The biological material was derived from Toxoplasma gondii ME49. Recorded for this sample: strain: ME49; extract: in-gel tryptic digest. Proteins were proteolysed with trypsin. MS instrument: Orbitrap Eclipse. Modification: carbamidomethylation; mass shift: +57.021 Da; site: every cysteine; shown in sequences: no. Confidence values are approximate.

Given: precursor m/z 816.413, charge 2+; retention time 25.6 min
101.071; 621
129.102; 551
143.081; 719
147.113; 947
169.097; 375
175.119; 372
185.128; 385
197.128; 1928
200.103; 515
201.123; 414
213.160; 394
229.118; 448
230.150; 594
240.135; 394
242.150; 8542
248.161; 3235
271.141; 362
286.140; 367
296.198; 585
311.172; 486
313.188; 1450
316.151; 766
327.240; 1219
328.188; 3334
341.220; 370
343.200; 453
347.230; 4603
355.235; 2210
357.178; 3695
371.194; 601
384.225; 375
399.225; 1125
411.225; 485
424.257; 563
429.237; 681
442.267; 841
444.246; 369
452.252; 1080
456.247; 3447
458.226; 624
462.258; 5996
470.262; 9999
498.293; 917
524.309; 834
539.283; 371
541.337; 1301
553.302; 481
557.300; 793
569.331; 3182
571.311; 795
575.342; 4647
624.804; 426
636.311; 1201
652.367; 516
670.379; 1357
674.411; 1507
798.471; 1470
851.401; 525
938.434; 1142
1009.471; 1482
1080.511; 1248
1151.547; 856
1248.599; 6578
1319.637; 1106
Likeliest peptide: IAQAPAAASSQPNYSR - 0.99
Formula: C69H110N22O24; Intensity explained: 18%; Organism: Toxoplasma gondii; Precursor neutral mass: 1630.811 Da
Identified fragments: immonium Q at 101.071, y1 at 175.119, b2 at 185.128, b3 at 313.188, b4 at 384.225, y12++ at 624.804, y5 at 636.311, y7 at 851.401, y8 at 938.434, y9 at 1009.471, y10 at 1080.511, y11 at 1151.547, y12 at 1248.599, y13 at 1319.637